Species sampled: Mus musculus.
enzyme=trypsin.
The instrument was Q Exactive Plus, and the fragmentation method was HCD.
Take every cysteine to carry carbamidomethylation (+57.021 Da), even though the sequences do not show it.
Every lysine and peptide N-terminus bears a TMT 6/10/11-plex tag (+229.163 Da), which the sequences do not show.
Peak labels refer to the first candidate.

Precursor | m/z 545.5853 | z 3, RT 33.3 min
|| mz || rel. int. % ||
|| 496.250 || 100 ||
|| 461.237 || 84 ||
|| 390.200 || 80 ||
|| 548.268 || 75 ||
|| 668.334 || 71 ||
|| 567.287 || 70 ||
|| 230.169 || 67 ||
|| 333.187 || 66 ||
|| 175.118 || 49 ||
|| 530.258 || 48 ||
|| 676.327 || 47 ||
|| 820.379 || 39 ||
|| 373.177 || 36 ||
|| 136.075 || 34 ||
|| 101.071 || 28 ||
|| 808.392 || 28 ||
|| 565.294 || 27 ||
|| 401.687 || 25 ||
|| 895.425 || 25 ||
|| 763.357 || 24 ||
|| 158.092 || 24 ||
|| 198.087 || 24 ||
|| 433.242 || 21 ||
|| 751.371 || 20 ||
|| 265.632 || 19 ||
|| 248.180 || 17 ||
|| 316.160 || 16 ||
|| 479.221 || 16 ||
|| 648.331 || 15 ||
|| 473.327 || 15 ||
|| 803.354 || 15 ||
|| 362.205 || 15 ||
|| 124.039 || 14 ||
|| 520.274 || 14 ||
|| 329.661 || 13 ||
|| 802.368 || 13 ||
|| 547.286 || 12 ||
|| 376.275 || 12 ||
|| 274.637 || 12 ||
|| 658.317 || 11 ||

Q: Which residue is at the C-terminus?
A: Residue: arginine (R).

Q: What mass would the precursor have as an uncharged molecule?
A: Take the m/z, subtract 1.00728, multiply what remains by 3, and you get 1633.734 Da.

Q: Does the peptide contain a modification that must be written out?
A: Yes, this peptide has oxidation on M7.

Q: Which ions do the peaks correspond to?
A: 175.118 -> y1 +R, 333.187 -> y3 +GT, 496.250 -> y4 +Y, 567.287 -> y5 +A, 668.334 -> y6 +T, 390.200 -> b1 +C, 461.237 -> b2 +A, 548.268 -> b3 +S, 676.327 -> b4 +Q, 763.357 -> b5 +S, 820.379 -> b6 +G, 158.092 -> y1-NH3, 316.160 -> y3-NH3, 479.221 -> y4-NH3, 751.371 -> y7-CH4SO, 808.392 -> y8-CH4SO, 895.425 -> y9-CH4SO, 530.258 -> b3-H2O, 658.317 -> b4-H2O, 802.368 -> b6-H2O, 803.354 -> b6-NH3, 362.205 -> a1, 433.242 -> a2, 520.274 -> a3, 648.331 -> a4, 101.071 -> imm. Q, 136.075 -> imm. Y, 230.169 -> tag ion

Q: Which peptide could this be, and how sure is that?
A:
* CASQSGM[Oxidation]TAYGTR | 0.99